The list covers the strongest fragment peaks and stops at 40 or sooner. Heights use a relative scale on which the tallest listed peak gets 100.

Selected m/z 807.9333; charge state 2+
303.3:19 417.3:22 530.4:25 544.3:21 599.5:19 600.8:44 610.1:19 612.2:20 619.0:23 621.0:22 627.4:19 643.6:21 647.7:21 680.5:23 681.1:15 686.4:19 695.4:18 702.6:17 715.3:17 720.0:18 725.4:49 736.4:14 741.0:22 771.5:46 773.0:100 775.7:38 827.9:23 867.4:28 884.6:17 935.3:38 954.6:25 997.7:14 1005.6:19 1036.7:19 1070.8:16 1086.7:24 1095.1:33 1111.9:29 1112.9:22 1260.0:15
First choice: TSWENLLQLLNQR
P(correct): 99%
Chemical formula: C71H115N21O22 | Mass error: -0.3 ppm | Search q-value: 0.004 | Protein: Karst, isoform E (kst, A8JNJ6) | Protein positions: 1956-1968 | Species: Drosophila melanogaster | Precursor neutral mass: 1613.852 Da | Stretches of unproven order: T1-W3, E4-N5, Q8-L9, Q12-R13
Fragment matches: 303.3 (y2) | 417.3 (y3) | 530.4 (y4) | 771.5 (y6) | 884.6 (y7) | 997.7 (y8) | 621.0 (y10++)

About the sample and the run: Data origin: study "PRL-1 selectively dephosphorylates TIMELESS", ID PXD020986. Biological source: Drosophila melanogaster. Conditions of this sample: strain: S2; material: cells, immunoprecipitated gel band. Proteins were digested with trypsin. Setup: LTQ Orbitrap Elite, CID. Fragments were measured at unit resolution, so match them within 0.5 m/z.